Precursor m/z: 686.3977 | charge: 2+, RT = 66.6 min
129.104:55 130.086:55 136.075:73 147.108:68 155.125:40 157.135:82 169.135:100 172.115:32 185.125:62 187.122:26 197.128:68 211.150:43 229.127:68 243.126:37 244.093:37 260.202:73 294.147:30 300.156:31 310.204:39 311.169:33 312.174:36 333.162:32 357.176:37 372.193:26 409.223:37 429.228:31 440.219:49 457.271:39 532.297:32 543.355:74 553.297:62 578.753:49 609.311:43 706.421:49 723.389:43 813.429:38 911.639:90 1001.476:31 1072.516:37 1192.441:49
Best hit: IPVDQIYSPVLK
ID confidence: probable
Formula: C65H106N14O18; Theoretical neutral mass: 1370.7810 Da; Mass error: -0.1 ppm; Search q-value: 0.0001; Protein: DNA-directed RNA polymerase subunit alpha (rpoA, Q8NSV2); Location: 161-172; Taxon: Corynebacterium glutamicum; Precursor neutral mass: 1370.781 Da; Residues whose order the peaks leave open: I1-Q5, S8-V10, L11-K12
Peaks accounted for: y1-NH3 = 130.086 | Y immonium = 136.075 | y2 = 260.202 | y5 = 543.355 | b5 = 553.297 | y6 = 706.421

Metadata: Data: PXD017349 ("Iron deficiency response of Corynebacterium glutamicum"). The origin of the sample is Corynebacterium glutamicum ATCC 13032. Recorded for this sample: strain: ATCC 13032; genotype: wild type; material: cells; medium: glucose minimal medium; time: late exponential phase; treatment: regular iron; dose: 36 µM iron. The proteins had been digested by trypsin. Measurements were performed with TripleTOF 6600 as the instrument.